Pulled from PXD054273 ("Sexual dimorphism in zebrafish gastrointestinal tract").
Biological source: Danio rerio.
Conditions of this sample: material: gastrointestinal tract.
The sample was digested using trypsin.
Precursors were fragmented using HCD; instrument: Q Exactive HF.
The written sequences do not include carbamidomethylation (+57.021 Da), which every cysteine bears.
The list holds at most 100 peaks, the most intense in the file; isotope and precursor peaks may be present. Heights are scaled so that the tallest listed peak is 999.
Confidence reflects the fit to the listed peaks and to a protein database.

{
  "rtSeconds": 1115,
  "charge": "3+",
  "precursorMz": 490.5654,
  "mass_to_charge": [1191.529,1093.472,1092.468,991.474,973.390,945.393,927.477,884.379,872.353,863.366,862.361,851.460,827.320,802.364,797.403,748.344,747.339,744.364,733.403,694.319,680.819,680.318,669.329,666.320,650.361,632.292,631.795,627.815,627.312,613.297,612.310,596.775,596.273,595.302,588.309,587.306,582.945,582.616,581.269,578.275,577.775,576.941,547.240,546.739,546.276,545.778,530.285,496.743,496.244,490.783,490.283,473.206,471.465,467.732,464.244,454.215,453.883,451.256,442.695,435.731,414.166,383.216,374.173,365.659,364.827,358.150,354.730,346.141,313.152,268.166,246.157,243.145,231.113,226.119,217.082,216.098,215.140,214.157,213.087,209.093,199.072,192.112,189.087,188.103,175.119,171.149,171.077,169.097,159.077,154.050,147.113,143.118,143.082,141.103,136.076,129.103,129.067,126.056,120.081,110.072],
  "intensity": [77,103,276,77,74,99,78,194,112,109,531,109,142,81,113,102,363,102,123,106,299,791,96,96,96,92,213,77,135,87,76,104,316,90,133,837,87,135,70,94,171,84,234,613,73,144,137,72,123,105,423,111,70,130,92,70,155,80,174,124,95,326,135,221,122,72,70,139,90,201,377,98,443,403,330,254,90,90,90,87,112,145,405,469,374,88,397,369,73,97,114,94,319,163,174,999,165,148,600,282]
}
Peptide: SEVYGHM(ox)QAYIR (highly likely, 90%)
Mods: oxidation on M7 | Molecular formula: C64H96N18O20S | Calculated monoisotopic mass: 1468.6769 Da | Precursor mass error: -1.7 ppm | Bond coverage: 7 of 11 | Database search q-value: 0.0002 | Source protein: Aminopeptidase (anpepb.1, A4FUN4) | Position in protein: 710-721 | Measured neutral mass: 1468.674 Da | Residues the ladder does not order: S1-E2, Q8-I11
Peak identities: 189.087 -> a2 | 175.119 -> y1 | 217.082 -> b2 | 110.072 -> Imm-H | 136.076 -> Imm-Y | 577.775 -> y9 2+ | 545.778 -> y9-CH4SO 2+ | 627.312 -> y10 2+ | 467.732 -> y7 2+ | 435.731 -> y7-CH4SO 2+ | 733.403 -> y6-CH4SO | 496.244 -> y8 2+ | 797.403 -> y6 | 199.072 -> b2-H2O | 650.361 -> y5 | 578.275 -> y9 2+ isotope | 464.244 -> y8-CH4SO 2+ | 927.477 -> y8-CH4SO | 627.815 -> y10 2+ isotope | 991.474 -> y8 | 546.276 -> y9-CH4SO 2+ isotope | 496.743 -> y8 2+ isotope